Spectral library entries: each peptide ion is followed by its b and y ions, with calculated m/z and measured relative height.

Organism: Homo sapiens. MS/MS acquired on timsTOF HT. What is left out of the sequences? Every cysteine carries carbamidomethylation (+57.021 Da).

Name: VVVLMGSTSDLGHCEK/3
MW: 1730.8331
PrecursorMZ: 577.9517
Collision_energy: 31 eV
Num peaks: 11
436.186 98 y3+
523.732 45 y9++
595.759 91 y11++
630.266 24 y5+
661.279 50 y12++
717.821 49 y13++
743.350 23 y6+
767.355 61 y14++
816.890 70 y15++
858.377 27 y7+
1190.511 100 y11+

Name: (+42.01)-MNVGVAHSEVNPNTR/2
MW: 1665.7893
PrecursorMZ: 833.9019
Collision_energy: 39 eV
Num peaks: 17
288.101 55 b2+
387.170 43 b3+
444.191 39 b4+
487.262 74 y4+
543.260 16 b5+
601.305 32 y5+
614.297 30 b6+
700.374 26 y6+
751.356 36 b7+
838.388 17 b8+
916.448 21 y8+
967.430 100 b9+
1053.507 12 y9+
1124.544 17 y10+
1180.542 21 b11+
1223.613 27 y11+
1280.634 9 y12+

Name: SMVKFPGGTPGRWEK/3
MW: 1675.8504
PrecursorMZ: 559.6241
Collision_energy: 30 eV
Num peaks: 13
318.148 45 b3+
386.709 52 y6++
542.780 31 y10++
593.312 35 b5+
616.315 55 y11++
675.357 61 y5+
680.362 37 y12++
729.896 71 y13++
772.410 100 y6+
804.407 16 b8+
930.479 74 y8+
987.501 58 y9+
1084.553 16 y10+

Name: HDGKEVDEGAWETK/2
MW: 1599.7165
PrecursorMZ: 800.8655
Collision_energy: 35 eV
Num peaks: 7
248.160 100 y2+
563.282 28 y4+
666.321 75 b6+
820.384 42 y7+
935.411 29 y8+
1034.479 18 y9+
1348.638 19 y12+

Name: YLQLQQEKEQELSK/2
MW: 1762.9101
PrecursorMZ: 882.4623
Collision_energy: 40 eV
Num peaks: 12
277.155 75 b2+
405.213 100 b3+
518.297 42 b4+
604.330 41 y5+
646.356 25 b5+
733.373 55 y6+
861.468 55 y7+
903.457 80 b7+
990.510 61 y8+
1118.569 57 y9+
1246.627 43 y10+
1359.711 38 y11+

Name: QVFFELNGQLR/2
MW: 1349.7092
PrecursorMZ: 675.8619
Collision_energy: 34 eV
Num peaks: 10
375.203 39 b3+
473.283 48 y4+
587.326 69 y5+
651.314 25 b5+
700.410 100 y6+
764.398 72 b6+
829.453 33 y7+
878.441 49 b7+
976.521 48 y8+
1123.589 32 y9+

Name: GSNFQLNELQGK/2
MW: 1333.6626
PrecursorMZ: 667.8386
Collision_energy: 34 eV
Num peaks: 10
259.104 34 b3+
445.277 42 y4+
534.231 42 b5+
574.320 55 y5+
647.315 61 b6+
688.362 46 y6+
801.446 100 y7+
929.505 21 y8+
1003.484 37 b9+
1076.573 93 y9+

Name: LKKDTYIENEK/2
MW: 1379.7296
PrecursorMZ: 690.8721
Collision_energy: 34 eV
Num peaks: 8
370.281 92 b3+
485.308 42 b4+
519.241 48 y4+
632.325 49 y5+
896.436 58 y7+
1011.463 100 y8+
1139.558 35 y9+
1234.631 59 b10+

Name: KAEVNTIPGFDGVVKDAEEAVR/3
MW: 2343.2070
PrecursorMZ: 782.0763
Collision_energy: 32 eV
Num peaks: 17
428.250 62 b4+
459.238 61 y8++
474.267 40 y4+
542.293 47 b5+
586.817 100 y11++
664.846 43 b13++
674.347 55 y6+
756.425 70 b7+
789.374 55 y7+
794.902 88 y15++
835.941 54 b16++
917.469 42 y8+
935.981 73 b18++
958.989 77 y18++
1000.502 79 b19++
1016.537 28 y9+
1108.563 38 y21++

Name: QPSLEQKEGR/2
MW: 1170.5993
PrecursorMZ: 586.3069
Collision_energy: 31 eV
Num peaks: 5
226.119 100 b2+
313.151 37 b3+
746.379 33 y6+
859.463 56 y7+
946.495 86 y8+

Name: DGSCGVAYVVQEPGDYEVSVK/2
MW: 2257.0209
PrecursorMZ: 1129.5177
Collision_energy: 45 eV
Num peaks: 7
576.208 52 b6+
647.245 92 b7+
909.377 100 b9+
1122.531 58 y10+
1250.590 53 y11+
1349.658 70 y12+
1448.727 71 y13+

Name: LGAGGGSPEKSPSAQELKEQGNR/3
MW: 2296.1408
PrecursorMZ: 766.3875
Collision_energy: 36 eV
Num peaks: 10
597.299 48 b8+
731.379 95 y6+
844.464 97 y7+
850.932 68 y15++
899.458 100 y16++
942.974 78 y17++
971.485 54 y18++
973.506 51 y8+
1064.025 61 y21++
1196.591 40 b14+

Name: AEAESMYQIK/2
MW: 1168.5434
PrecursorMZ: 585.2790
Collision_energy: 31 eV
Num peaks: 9
201.087 96 b2+
272.124 75 b3+
388.255 100 y3+
401.167 90 b4+
551.319 83 y4+
682.359 62 y5+
769.391 96 y6+
898.434 60 y7+
969.471 91 y8+

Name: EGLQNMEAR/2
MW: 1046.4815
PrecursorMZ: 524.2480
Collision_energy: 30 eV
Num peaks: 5
300.155 60 b3+
375.199 25 y3+
506.239 20 y4+
620.282 43 y5+
748.341 100 y6+